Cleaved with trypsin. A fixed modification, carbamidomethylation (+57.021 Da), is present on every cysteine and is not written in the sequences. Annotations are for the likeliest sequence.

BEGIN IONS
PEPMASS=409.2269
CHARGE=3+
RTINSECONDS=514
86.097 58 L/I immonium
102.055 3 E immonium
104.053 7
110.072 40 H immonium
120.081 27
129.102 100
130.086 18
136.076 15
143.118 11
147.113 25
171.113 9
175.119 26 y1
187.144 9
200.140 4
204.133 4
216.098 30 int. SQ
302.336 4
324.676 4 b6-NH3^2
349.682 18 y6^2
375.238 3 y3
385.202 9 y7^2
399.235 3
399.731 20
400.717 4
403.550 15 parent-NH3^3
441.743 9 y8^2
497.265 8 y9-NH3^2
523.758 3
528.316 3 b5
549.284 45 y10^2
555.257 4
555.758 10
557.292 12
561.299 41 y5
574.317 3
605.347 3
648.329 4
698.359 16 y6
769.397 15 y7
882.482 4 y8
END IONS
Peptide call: KSQIAHGETVR
Confidence: 99%
Theoretical neutral mass: 1224.6575 Da
Explained intensity: 54%
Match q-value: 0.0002